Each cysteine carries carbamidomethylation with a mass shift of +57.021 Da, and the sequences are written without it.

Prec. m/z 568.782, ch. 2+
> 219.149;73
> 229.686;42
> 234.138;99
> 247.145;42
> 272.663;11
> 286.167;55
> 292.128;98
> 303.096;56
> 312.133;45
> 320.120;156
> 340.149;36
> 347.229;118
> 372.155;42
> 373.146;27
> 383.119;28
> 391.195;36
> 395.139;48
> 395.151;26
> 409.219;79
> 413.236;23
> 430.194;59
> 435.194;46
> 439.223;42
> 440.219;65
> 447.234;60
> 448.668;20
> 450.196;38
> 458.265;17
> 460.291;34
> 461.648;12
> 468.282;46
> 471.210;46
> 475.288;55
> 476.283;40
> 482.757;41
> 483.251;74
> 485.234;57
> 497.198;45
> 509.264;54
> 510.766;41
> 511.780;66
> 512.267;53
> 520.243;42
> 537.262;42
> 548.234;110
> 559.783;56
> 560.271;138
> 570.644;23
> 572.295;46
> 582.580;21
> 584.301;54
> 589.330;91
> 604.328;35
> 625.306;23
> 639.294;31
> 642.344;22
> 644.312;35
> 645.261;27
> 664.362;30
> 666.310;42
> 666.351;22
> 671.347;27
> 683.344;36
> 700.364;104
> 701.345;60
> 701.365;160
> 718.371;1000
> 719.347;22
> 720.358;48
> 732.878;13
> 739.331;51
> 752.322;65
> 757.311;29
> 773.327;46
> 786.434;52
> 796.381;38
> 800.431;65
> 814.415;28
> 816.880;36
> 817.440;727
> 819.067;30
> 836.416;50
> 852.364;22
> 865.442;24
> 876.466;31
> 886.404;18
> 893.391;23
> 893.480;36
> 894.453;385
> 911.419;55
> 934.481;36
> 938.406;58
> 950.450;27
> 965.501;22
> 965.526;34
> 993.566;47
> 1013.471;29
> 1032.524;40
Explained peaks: 219.149 = int FV-CO, 247.145 = int FV, 286.167 = y5-H2O++, 292.128 = a3+, 320.120 = b3+, 347.229 = y3+, 409.219 = y7++, 458.265 = y4-NH3+, 475.288 = y4+, 482.757 = y8++, 485.234 = int ENQL, 548.234 = b5+, 559.783 = p-H2O++, 560.271 = p-NH3++, 589.330 = y5+, 700.364 = y6-H2O+, 701.345 = y6-NH3+, 718.371 = y6+, 817.440 = y7+
Hits:
- DGFVENQLSK, confident, 99%
Explained intensity: 46%
Bonds covered: 6 of 9
Order not shown by the fragments: D1-G2, L8-K10

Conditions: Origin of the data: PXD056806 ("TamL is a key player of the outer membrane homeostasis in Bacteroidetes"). Sampled organism(s): Flavobacterium johnsoniae. Conditions of this sample: medium: CYE medium. Protease for the digest: trypsin. Tandem mass spectra were obtained on timsTOF Pro.